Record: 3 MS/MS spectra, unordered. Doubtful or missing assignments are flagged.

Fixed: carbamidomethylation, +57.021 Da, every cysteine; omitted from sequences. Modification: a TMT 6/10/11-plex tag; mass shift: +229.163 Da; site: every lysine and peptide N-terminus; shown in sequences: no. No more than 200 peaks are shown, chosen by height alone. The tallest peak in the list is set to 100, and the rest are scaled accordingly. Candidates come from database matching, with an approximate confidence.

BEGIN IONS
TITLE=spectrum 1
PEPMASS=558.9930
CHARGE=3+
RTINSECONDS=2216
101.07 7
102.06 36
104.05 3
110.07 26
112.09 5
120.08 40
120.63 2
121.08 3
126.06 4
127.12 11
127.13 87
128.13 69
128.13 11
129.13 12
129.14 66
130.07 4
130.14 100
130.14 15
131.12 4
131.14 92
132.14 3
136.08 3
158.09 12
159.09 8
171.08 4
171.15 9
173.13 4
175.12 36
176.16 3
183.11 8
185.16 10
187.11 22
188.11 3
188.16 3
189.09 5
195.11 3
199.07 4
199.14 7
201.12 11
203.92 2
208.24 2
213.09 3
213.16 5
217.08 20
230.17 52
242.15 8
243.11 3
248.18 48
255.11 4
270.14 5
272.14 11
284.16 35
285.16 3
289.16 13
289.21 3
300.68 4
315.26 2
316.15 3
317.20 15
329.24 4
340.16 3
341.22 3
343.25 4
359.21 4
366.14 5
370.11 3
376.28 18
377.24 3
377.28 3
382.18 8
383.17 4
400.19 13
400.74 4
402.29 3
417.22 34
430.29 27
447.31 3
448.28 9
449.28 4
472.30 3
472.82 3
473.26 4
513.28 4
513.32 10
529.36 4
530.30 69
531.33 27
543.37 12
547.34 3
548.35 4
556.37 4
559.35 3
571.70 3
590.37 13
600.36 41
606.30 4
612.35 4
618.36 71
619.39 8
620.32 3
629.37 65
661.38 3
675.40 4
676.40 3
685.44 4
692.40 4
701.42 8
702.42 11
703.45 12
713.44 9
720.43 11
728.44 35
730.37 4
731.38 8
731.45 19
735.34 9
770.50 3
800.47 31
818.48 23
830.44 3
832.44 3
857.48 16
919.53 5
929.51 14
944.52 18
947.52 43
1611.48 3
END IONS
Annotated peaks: 175.12 y1, 359.21 b1, 472.30 b2, 600.36 b3, 713.44 b4, 800.47 b5, 158.09 y1-NH3, 685.44 a4, 101.07 Q immonium, 102.06 E immonium, 112.09 R-NH3 immonium, 230.17 cleaved tag, 127.12 reporter ion, 127.13 reporter ion, 128.13 reporter ion, 128.13 reporter ion, 129.13 reporter ion, 129.14 reporter ion, 130.14 reporter ion, 130.14 reporter ion, 131.14 reporter ion, 132.14 reporter ion isotope
Candidate peptides:
  ELQLSVLSAESLR with an M+1 precursor - weak, 55%
Neutral mass: 1673.957 Da (M+1 peak)

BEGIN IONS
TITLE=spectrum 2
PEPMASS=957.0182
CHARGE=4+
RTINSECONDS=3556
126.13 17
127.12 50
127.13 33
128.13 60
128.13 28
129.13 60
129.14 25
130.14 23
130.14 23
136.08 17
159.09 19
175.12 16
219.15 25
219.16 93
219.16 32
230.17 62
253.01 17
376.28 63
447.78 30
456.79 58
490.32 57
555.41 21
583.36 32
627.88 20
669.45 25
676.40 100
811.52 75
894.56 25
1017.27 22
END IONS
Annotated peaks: 376.28 y1, 490.32 y2, 676.40 y3, 555.41 b3, 669.45 b4, 811.52 b6, 894.56 b7-H2O, 159.09 W immonium, 230.17 cleaved tag, 126.13 reporter ion, 127.12 reporter ion, 127.13 reporter ion, 128.13 reporter ion, 128.13 reporter ion, 129.13 reporter ion, 129.14 reporter ion, 130.14 reporter ion, 130.14 reporter ion
Candidate peptides:
  VILNAATLTGAMDVALGSGATGVFTNSSWLWNK with an M+1 precursor - weak, 50%
  VILNAATLTGAMDVALGSGATGVFTN[+0.9840]SSWLWNK - very weak, 10%
The 1 Da shift has two readings: isotope or deamidation.
Neutral mass: 3824.044 Da (M+1 peak)

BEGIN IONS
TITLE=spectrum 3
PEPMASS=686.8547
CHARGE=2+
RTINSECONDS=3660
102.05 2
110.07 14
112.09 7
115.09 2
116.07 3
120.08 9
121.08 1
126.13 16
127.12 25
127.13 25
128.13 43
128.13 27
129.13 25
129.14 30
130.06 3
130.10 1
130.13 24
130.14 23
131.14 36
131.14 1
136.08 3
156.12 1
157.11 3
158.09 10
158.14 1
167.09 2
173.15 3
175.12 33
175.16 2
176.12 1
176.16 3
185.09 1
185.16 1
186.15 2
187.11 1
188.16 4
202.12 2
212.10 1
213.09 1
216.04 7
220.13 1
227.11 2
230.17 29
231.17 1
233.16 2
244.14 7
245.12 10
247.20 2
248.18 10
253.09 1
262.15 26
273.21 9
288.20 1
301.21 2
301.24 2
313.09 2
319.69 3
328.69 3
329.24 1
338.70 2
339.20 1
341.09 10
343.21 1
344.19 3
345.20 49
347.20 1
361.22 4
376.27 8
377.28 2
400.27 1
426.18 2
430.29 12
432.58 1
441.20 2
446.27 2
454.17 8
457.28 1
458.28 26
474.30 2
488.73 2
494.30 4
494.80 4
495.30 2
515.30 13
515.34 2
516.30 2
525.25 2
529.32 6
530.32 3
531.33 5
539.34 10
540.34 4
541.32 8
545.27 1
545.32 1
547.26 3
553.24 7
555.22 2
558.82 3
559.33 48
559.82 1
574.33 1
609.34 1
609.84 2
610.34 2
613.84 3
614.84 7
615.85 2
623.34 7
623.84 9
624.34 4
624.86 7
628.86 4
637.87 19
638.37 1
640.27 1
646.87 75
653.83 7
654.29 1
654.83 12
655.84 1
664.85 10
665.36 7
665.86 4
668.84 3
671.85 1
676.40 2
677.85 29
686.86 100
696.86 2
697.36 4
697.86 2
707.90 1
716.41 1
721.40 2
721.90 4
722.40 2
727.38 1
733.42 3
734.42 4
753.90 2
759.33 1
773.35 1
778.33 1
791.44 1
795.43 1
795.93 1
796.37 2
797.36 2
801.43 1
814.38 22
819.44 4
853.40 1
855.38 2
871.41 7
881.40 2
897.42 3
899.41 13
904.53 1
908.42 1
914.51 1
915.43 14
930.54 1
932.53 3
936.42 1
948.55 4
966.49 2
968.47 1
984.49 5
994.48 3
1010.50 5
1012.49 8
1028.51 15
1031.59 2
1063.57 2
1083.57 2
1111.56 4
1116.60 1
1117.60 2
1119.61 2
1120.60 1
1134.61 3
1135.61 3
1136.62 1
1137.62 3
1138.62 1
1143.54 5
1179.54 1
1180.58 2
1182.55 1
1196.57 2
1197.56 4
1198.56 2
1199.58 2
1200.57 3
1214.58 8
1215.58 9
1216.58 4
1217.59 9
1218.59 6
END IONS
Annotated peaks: 175.12 y1, 262.15 y2, 361.22 y3, 474.30 y4, 814.38 y6, 915.43 y7, 1028.51 y8, 345.20 b1, 458.28 b2, 559.33 b3, 899.41 b5, 1012.49 b6, 1111.56 b7, 157.11 y1-H2O, 158.09 y1-NH3, 244.14 y2-H2O, 245.12 y2-NH3, 343.21 y3-H2O, 344.19 y3-NH3, 457.28 y4-NH3, 796.37 y6-H2O, 797.36 y6-NH3, 897.42 y7-H2O, 1010.50 y8-H2O, 541.32 b3-H2O, 881.40 b5-H2O, 994.48 b6-H2O, 1180.58 b8-H2O, 430.29 a2, 531.33 a3, 984.49 a6, 1083.57 a7, 637.87 precursor-H3PO4 2+, 677.85 precursor-H2O 2+, 686.86 precursor 2+, 187.11 int. VS, 313.09 int. PY[+79.9663]-CO, 341.09 int. PY[+79.9663], 454.17 int. PY[+79.9663]L, 553.24 int. PY[+79.9663]LV, 555.22 int. ITPY[+79.9663], 640.27 int. PY[+79.9663]LVS, 112.09 R-NH3 immonium, 136.08 Y immonium, 216.04 Y(ph) immonium, 230.17 cleaved tag, 126.13 reporter ion, 127.12 reporter ion, 127.13 reporter ion, 128.13 reporter ion, 128.13 reporter ion, 129.13 reporter ion, 129.14 reporter ion, 130.13 reporter ion, 130.14 reporter ion, 131.14 reporter ion, 131.14 reporter ion, 176.12 y1 isotope, 231.17 cleaved tag isotope, 638.37 precursor-H3PO4 2+ isotope
Candidate peptides:
  DITPY[+79.9663]LVSR - very strong, 99%
Modified residues: phosphorylation on Y5; Calculated mass: 1371.7002 Da; Neutral mass: 1371.695 Da

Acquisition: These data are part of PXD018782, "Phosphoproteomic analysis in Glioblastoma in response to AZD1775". The origin of the sample is Homo sapiens. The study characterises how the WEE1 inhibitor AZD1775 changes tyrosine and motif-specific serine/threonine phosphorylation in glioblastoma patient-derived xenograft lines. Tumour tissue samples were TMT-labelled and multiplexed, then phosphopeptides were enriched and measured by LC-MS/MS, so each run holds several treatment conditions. For digestion, trypsin was used. Note that fragmentation was by HCD.